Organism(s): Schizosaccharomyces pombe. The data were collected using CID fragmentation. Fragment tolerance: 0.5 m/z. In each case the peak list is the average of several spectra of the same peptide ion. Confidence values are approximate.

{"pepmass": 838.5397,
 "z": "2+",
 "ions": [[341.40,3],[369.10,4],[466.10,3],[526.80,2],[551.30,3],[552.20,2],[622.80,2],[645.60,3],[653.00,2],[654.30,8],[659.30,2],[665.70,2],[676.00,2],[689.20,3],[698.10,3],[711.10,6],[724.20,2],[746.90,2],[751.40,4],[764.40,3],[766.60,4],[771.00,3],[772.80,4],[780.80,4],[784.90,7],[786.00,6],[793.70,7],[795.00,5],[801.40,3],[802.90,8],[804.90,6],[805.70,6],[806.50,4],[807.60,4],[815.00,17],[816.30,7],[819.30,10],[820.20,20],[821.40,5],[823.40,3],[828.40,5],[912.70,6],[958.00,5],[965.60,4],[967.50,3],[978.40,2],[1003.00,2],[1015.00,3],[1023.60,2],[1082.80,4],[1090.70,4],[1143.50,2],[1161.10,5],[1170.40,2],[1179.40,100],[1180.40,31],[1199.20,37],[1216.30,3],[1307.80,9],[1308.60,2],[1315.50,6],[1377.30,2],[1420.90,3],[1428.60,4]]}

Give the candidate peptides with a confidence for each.
#1 AALIKPGIPLEIVLTK: 99%

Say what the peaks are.
1179.40 → y11
1307.80 → y12
654.30 → y12++
1420.90 → y13
802.90 → y15++
369.10 → b4
764.40 → b8
1315.50 → b13
1428.60 → b14
1180.40 → y11 M+1

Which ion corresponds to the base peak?
mz=1179.40; ion=y11; description=the last 11 residues (PGIPLEIVLTK), charge 1+

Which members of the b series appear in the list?
b4, b8, b13 and b14.

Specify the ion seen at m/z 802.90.
Ion y15++ is the peak at m/z 802.90: the last 15 residues (ALIKPGIPLEIVLTK), charge 2+.

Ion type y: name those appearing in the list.
y11, y12, y13 and y15.